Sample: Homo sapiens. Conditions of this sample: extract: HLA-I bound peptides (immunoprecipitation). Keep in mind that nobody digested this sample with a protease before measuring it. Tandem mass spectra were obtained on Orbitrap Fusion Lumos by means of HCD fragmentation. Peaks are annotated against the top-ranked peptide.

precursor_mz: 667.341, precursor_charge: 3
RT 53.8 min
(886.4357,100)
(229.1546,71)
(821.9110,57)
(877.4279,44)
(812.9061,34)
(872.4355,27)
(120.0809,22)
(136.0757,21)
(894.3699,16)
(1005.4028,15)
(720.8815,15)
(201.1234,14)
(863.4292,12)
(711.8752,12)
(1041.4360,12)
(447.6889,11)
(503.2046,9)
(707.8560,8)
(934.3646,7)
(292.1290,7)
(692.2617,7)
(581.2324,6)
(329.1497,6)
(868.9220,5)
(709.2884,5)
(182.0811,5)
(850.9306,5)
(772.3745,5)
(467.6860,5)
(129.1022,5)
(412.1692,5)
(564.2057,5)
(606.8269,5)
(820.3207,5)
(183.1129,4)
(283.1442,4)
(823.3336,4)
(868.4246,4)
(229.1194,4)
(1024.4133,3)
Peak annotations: 229.1546 = y2 +PL, 850.9306 = y17++, 229.1194 = b2 +EV, 606.8269 = b13++, 720.8815 = b15++ +LD, 821.9110 = b17++ +SD, 886.4357 = b18++ +E, 711.8752 = b15-H2O++, 812.9061 = b17-H2O++, 877.4279 = b18-H2O++, 201.1234 = a2
Candidate sequences:
1) EVAGSGGARRSALLDSDEPL	good, 90%
Molecular formula: C82H138N26O32
Theoretical neutral mass: 1998.9970 Da
Intensity explained: 59%
Backbone bonds with an ion: 6 of 19
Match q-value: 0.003
Source protein: Long-chain-fatty-acid--CoA ligase 1 (ACSL1, P33121)
Protein positions: 63-82
Species: Homo sapiens
Neutral mass: 1999.001 Da